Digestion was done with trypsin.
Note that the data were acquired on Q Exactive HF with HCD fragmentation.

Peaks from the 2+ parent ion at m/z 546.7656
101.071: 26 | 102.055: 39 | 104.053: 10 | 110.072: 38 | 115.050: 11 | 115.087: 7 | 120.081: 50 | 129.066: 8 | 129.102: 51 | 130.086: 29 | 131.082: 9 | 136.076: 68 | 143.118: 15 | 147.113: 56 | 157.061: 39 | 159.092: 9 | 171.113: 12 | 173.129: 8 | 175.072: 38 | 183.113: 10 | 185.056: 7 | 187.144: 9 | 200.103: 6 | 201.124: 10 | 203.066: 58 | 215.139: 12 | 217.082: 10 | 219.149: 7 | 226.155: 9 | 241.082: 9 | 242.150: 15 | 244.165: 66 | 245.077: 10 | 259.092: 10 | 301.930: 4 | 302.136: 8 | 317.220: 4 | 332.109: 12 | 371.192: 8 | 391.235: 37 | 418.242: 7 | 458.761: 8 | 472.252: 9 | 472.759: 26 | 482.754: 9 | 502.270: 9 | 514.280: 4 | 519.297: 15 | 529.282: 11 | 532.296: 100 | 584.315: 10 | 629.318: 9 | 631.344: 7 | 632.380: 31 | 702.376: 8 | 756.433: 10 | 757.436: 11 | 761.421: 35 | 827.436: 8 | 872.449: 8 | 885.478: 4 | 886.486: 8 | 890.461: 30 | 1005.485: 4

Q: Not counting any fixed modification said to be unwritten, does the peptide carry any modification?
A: No modifications to list.

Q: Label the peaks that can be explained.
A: 147.11: y1 | 244.17: y2 | 391.24: y3 | 519.30: y4 | 632.38: y5 | 761.42: y6 | 890.46: y7 | 1005.49: y8 | 203.07: b2 | 332.11: b3 | 129.10: y1-H2O | 130.09: y1-NH3 | 226.16: y2-H2O | 502.27: y4-NH3 | 872.45: y7-H2O | 185.06: b2-H2O | 175.07: a2 | 371.19: int. ELQ | 101.07: imm(Q) | 102.06: imm(E) | 120.08: imm(F)

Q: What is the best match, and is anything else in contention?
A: SDEELQFPK
Confidence in the match: near certain, 99%